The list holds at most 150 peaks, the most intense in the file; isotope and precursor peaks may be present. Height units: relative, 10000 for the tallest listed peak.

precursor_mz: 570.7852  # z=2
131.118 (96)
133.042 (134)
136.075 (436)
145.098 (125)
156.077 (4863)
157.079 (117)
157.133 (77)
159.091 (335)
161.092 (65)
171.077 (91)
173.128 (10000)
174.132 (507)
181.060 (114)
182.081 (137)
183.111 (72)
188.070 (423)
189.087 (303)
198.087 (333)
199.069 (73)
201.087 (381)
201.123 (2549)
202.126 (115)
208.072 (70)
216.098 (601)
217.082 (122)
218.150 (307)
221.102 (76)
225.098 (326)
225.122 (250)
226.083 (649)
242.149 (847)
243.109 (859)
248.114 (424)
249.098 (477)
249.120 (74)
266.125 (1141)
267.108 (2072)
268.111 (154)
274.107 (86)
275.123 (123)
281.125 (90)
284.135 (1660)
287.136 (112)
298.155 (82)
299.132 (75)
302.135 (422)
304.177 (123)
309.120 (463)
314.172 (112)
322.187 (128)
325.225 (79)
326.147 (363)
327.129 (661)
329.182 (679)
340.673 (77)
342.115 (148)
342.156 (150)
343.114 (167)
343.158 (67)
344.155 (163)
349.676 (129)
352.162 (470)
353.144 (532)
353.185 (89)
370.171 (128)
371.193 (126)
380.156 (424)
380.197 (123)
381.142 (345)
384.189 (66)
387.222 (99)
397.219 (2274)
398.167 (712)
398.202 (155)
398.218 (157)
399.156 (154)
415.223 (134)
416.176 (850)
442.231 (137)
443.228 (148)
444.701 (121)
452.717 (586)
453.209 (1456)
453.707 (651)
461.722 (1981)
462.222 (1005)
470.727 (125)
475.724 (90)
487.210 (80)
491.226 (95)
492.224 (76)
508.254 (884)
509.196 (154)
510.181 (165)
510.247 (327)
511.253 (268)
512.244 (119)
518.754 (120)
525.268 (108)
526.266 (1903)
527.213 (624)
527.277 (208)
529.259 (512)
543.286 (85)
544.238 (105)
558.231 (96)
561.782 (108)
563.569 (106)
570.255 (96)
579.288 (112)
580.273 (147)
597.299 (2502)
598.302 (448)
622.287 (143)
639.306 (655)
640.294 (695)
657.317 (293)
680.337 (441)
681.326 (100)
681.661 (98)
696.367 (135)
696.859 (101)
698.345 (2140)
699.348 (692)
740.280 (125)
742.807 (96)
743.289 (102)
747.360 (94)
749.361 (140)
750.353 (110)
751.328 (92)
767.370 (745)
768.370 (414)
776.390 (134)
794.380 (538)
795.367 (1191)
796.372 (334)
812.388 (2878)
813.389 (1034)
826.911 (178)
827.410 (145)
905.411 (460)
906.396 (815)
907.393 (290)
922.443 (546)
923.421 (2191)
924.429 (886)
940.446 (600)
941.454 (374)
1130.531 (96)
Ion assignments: y1 +H at 156.077 | y2 +Q at 284.135 | y3 +I at 397.219 | y4 +E at 526.266 | y5 +A at 597.299 | y6 +T at 698.345 | y6++ at 349.676 | y7 +N at 812.388 | y8 +Q at 940.446 | y8++ at 470.727 | b2 +SL at 201.123 | b3 +Q at 329.182 | b4 +N at 443.228 | y2-H2O at 266.125 | y2-NH3 at 267.108 | y3-NH3 at 380.197 | y4-H2O at 508.254 | y5-H2O at 579.288 | y5-NH3 at 580.273 | y6-H2O at 680.337 | y6-NH3 at 681.326 | y6-H2O++ at 340.673 | y7-H2O at 794.380 | y7-NH3 at 795.367 | y8-H2O at 922.443 | y8-NH3 at 923.421 | y8-H2O++ at 461.722 | y9-NH3++ at 518.754 | b2-H2O at 183.111 | a2 at 173.128 | prec-H2O++ at 561.782 | internal NT-H2O at 198.087 | internal AE at 201.087 | internal NT at 216.098 | internal LQ at 242.149 | internal QN at 243.109 | internal NTA at 287.136 | internal TAE at 302.135 | internal AEI at 314.172 | internal QNT-H2O at 326.147 | internal QNT at 344.155 | internal EIQ at 371.193 | internal NTAE at 416.176 | internal AEIQ at 442.231 | y1 isotope at 157.079 | a2 isotope at 174.132 | b2 isotope at 202.126 | y2-NH3 isotope at 268.111 | y8-H2O++ isotope at 462.222 | y5 isotope at 598.302 | y6 isotope at 699.348 | y7-NH3 isotope at 796.372 | y7 isotope at 813.389 | y8-NH3 isotope at 924.429 | y8 isotope at 941.454
Assignment: SLQNTAEIQH
ID confidence: 99%
Formula: C47H77N15O18
Share of listed intensity explained: 70%
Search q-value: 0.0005
Taxon: Mus musculus
Termini: one end was not made by the enzyme
Stretches of unproven order: S1-L2

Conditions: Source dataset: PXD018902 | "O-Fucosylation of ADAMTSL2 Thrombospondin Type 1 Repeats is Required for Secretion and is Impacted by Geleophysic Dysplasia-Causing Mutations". Sample organism: Mus musculus. The sample: strain: HEK293T (expression host); material: purified recombinant ADAMTSL2-Myc-6xHis protein. The proteins were cleaved with chymotrypsin. Acquisition details: instrument Q Exactive, fragmentation HCD.